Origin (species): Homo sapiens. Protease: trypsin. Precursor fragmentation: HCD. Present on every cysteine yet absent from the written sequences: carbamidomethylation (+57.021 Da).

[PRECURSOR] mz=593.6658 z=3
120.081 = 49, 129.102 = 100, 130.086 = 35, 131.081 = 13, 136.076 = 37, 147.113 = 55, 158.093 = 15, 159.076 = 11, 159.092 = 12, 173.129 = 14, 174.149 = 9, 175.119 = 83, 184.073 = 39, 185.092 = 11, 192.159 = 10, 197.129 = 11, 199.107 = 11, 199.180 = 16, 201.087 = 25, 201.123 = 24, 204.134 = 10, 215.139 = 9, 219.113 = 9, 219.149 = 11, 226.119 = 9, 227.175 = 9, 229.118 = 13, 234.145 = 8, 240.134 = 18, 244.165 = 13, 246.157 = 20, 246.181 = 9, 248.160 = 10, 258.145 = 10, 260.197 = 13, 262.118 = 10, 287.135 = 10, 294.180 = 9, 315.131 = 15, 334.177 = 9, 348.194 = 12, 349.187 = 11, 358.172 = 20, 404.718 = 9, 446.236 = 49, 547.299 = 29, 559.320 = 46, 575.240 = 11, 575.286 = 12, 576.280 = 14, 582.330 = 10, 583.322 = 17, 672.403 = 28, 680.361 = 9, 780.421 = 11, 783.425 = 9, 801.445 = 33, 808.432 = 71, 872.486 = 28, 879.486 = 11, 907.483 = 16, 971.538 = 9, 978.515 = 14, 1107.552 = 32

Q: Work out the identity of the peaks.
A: a2 (158.093), y1 (175.119), y2 (246.157), y3-17 (358.172), b7^2 (404.718), y4 (446.236), y5 (559.320), b5 (583.322), y6 (672.403), y7-18 (783.425), y7 (801.445), b7 (808.432), y8 (872.486), y9 (971.538)

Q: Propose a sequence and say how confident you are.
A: (+43.01)-AALRQPQVAELLAEAR [0.99]

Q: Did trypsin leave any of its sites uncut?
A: Uncut after R4; total 1.

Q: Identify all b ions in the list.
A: b5 and b7.

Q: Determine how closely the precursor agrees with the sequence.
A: The calculated m/z is 593.6672, so the error is -2.4 ppm.